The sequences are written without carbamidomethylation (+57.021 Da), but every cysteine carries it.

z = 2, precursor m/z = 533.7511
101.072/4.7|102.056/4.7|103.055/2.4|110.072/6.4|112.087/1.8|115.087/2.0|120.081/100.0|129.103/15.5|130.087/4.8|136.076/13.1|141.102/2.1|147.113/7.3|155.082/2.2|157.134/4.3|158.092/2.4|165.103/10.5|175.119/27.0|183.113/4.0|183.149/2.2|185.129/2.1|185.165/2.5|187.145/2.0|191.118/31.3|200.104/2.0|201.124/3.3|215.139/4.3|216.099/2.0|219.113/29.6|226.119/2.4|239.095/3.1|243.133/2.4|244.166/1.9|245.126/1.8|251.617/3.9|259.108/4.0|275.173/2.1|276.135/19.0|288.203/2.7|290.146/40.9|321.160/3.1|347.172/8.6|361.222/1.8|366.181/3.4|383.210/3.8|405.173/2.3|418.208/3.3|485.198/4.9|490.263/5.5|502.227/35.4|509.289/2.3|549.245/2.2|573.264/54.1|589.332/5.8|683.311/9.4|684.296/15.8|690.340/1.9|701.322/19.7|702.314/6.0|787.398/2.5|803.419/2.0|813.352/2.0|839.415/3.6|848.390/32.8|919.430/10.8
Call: FAFQAPDDR (99%)
Modified residues: none; Elemental formula: C48H67N13O15; Monoisotopic mass: 1065.4880 Da; Mass error: -0.3 ppm; Bonds covered: 8 of 8; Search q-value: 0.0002; Protein: Argonaute-like protein (Tb10.406.0020, Q389P5); Species: Trypanosoma brucei; Observed mass: 1065.488 Da
Identified fragments: y1 175.119 | y2 290.146 | y3 405.173 | y4 502.227 | y4++ 251.617 | y5 573.264 | y6 701.322 | y7 848.390 | y8 919.430 | b2 219.113 | b3 366.181 | y1-NH3 158.092 | y4-NH3 485.198 | y6-H2O 683.311 | y6-NH3 684.296 | a2 191.118 | internal QA 200.104 | internal FQ 276.135 | internal AFQ 347.172 | internal AFQA 418.208 | imm(Q) 101.072 | imm(R-NH3) 112.087 | imm(F) 120.081

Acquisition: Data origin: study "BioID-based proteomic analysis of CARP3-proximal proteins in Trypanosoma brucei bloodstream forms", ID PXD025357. This one is from Trypanosoma brucei. The protease here was trypsin. Tandem mass spectra were obtained on Q Exactive. Fragments with a clear isotope pattern were recalculated as singly charged ions.